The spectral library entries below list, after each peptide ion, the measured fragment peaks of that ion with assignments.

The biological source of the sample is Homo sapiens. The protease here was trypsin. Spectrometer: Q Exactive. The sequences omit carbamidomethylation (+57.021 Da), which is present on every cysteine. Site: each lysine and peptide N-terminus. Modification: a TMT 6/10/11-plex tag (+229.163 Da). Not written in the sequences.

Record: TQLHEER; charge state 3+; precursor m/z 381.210
    110.071  1.00 "H immonium"
    112.087  0.06 "R-NH3 immonium"
    115.086  0.04
    116.070  0.08
    136.075  0.02
    138.066  0.02
    143.117  0.02
    154.061  0.02
    158.092  0.12 "y1-NH3"
    166.061  0.03
    170.120  0.03
    175.119  0.34 "y1"
    175.156  0.03
    176.159  0.06
    188.159  0.03
    194.092  0.01
    195.076  0.02
    197.128  0.01
    213.086  0.02
    221.103  0.02
    226.118  0.02
    227.102  0.02
    230.170  0.21 "tag ion"
    231.097  0.02 "int(EE-CO)"
    239.113  0.04 "int(HE-CO)"
    241.081  0.04 "int(EE-H2O)"
    247.196  0.02
    249.098  0.03 "int(HE-H2O)"
    251.149  0.03 "int(LH)"
    259.092  0.01 "int(EE)"
    267.108  0.09 "int(HE)"
    269.124  0.03
    285.634  0.08 "y4++"
    286.151  0.02 "y2-H2O"
    287.134  0.03 "y2-NH3"
    287.191  0.07
    303.222  0.09 "a1"
    304.161  0.24 "y2"
    304.218  0.02
    313.206  0.07
    330.233  0.04
    331.217  0.29 "b1"
    348.243  0.23
    376.276  0.02
    378.140  0.05 "int(HEE-H2O)"
    387.254  0.03
    396.151  0.02 "int(HEE)"
    398.167  0.03
    415.192  0.05 "y3-H2O"
    415.250  0.04
    416.177  0.02 "y3-NH3"
    431.281  0.14 "a2"
    433.203  0.23 "y3"
    441.265  0.07 "b2-H2O"
    459.275  0.41 "b2"
    477.242  0.02
    527.339  0.03
    535.227  0.02
    544.365  0.08 "a3"
    553.237  0.02 "y4-NH3"
    570.262  0.17 "y4"
    572.359  0.10 "b3"
    683.345  0.04 "y5"
    721.313  0.02
How sure: confident

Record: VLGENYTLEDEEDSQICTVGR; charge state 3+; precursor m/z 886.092
    110.071  0.27
    116.070  0.14
    120.081  0.14
    136.076  0.67 "Y immonium"
    143.117  0.21
    158.092  0.19 "y1-NH3"
    173.149  0.13
    175.119  0.40 "y1"
    187.071  0.13
    187.144  0.14
    199.071  0.19
    216.098  0.21
    217.082  0.22
    227.066  0.23
    230.066  0.16
    230.170  1.00 "tag ion"
    232.140  0.45 "y2"
    243.133  0.15
    245.076  0.26
    259.092  0.14
    301.243  0.20 "a1"
    328.169  0.25
    329.238  0.53 "b1"
    340.113  0.15
    356.108  0.15
    356.164  0.51
    358.124  0.48
    358.160  0.12 "int(LED)"
    376.275  0.67
    411.151  0.25
    427.201  0.27
    429.160  0.30
    432.256  0.19 "y4"
    442.322  0.40 "b2"
    447.313  0.18
    486.182  0.31
    489.360  0.17
    499.344  0.28 "b3"
    543.204  0.83
    560.361  0.36
    592.285  0.30 "y5"
    617.381  0.92
    628.386  0.50 "b4"
    656.288  0.25
    705.368  0.15 "y6"
    711.343  0.20
    727.324  0.18
    731.375  0.47
    742.428  0.89 "b5"
    745.426  0.12
    746.421  0.47
    773.424  0.18
    825.400  0.31
    845.493  0.32
    877.497  0.17 "a6"
    905.494  0.24 "b6"
    916.526  0.56
    920.461  0.25 "y8"
    943.567  0.33
    988.529  0.24 "b7-H2O"
    1006.540  0.25 "b7"
    1029.614  0.12
    1035.487  0.15 "y9"
    1100.653  0.30
How sure: confident

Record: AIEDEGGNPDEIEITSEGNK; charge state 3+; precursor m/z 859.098
    110.071  0.10
    136.075  0.06
    158.092  0.08
    169.134  0.04
    172.071  0.05 "int(GN)"
    175.118  0.12
    185.092  0.12 "int(PD-CO)"
    195.075  0.04
    197.128  0.06 "int(IT-H2O)"
    213.086  0.78 "int(PD)"
    215.138  0.13 "int(IT)"
    230.170  0.78 "tag ion"
    243.133  0.11 "int(IE)"
    244.092  0.06 "int(EGG)"
    245.076  0.11 "int(ED)"
    271.128  0.07
    273.212  0.06 "a1"
    301.206  0.20 "b1"
    306.158  0.23
    310.137  0.05
    314.134  0.05
    324.117  0.07 "int(PDE-H2O)"
    342.129  0.57 "int(PDE)"
    376.275  0.44 "y1"
    386.295  0.08 "a2"
    409.207  0.06
    414.290  0.20 "b2"
    445.267  0.05
    455.212  0.07 "int(PDEI)"
    463.845  0.05
    475.345  0.09
    487.307  0.04
    490.318  0.13 "y2"
    515.302  0.04
    515.337  0.04 "a3"
    543.334  0.13 "b3"
    547.339  0.52 "y3"
    584.259  0.06
    588.429  0.07
    658.360  0.54 "b4"
    676.381  0.15 "y4"
    754.702  0.04
    759.405  0.06 "a5"
    763.412  0.39 "y5"
    787.400  0.23 "b5"
    831.510  0.07
    844.423  0.12 "b6"
    864.458  0.36 "y6"
    873.451  0.05 "a7"
    884.452  0.05
    901.443  0.30 "b7"
    918.464  0.05
    933.069  0.04
    970.467  0.12
    977.547  0.12 "y7"
    987.489  0.19 "a8"
    997.473  0.07 "b8-H2O"
    998.464  0.13 "b8-NH3"
    1015.486  1.00 "b8"
    1047.578  0.06
    1086.398  0.05
    1227.569  0.12 "b10"
    1302.705  0.10
    1356.619  0.06 "b11"
How sure: confident

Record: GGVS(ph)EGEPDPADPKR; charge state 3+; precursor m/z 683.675
    110.071  0.06
    112.086  0.03 "R-NH3 immonium"
    115.087  0.03
    141.102  0.04 "int(PA-CO)"
    158.092  0.03 "y1-NH3"
    167.081  0.03
    169.097  0.04 "int(PA)"
    173.150  0.03
    175.119  0.24 "y1"
    185.092  0.03 "int(PD-CO)"
    186.153  0.03
    213.087  0.05 "int(PD)"
    230.170  0.33 "tag ion"
    248.180  1.00
    284.124  0.05 "int(GEP)"
    287.191  0.04 "b1"
    306.213  0.03
    306.704  0.04 "y3-NH3++"
    315.218  0.76 "y3++"
    335.135  0.03
    344.213  0.08 "b2"
    358.734  0.03
    359.028  0.03
    359.213  0.03
    376.275  0.11
    386.259  0.10
    406.208  0.03
    407.211  0.04
    415.287  0.07 "a3"
    443.281  0.06 "b3"
    448.264  0.03 "y6-NH3++"
    455.318  0.06 "int(PK)"
    456.776  0.62 "y6++"
    472.307  0.05
    472.345  0.03
    473.303  0.03
    473.332  0.05
    474.312  0.07
    475.311  0.09
    505.189  0.03
    512.303  0.07 "b4-H3PO4"
    530.315  0.04
    544.365  0.03
    545.368  0.05
    569.397  0.05
    612.402  0.11 "y3-NH3"
    629.429  0.14 "y3"
    634.364  0.03
    634.866  0.04
    641.343  0.05 "b5-H3PO4"
    643.869  0.03
    659.358  0.03
    698.366  0.07 "b6-H3PO4"
    756.421  0.03
    757.429  0.05
    758.428  0.06
    799.412  0.10
    817.430  0.03
    827.408  0.13 "b7-H3PO4"
    845.418  0.04
    912.544  0.05 "y6"
    1021.480  0.03
    1039.487  0.18 "b9-H3PO4"
    1057.491  0.06
How sure: confident

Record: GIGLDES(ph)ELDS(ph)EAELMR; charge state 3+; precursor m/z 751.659
    110.549  0.07
    120.080  0.09
    153.065  0.16
    158.091  0.09 "y1-NH3"
    159.919  0.07
    171.076  0.09
    175.118  0.52 "y1"
    181.060  0.11
    185.055  0.10
    199.071  0.19
    199.389  0.07
    201.086  0.13 "int(EA)"
    230.169  0.30 "tag ion"
    245.076  0.12 "int(DE)"
    259.091  0.09
    282.108  0.16
    287.190  0.23 "b1"
    289.132  0.16 "y2-NH3"
    306.158  0.23 "y2"
    310.102  0.09
    314.097  0.20
    372.280  0.20 "a2"
    400.275  0.29 "b2"
    419.241  0.39 "y3"
    457.295  0.76 "b3"
    483.756  0.12
    492.763  0.21
    497.752  0.08
    506.761  0.11
    517.145  0.09
    542.384  0.27 "a4"
    548.285  0.22 "y4"
    570.379  0.42 "b4"
    619.323  0.34 "y5"
    685.404  1.00 "b5"
    730.353  0.14 "y6-H2O"
    814.451  0.12 "b6"
    817.383  0.26 "y7-H3PO4"
    883.470  0.35 "b7-H3PO4"
    932.409  0.84 "y8-H3PO4"
    984.517  0.19
    1004.180  0.09
    1012.410  0.09
    1012.510  0.41 "b8-H3PO4"
    1045.494  0.19 "y9-H3PO4"
    1049.932  0.09
    1266.335  0.09
    1422.030  0.09
    1793.925  0.09
    2092.969  0.10
How sure: confident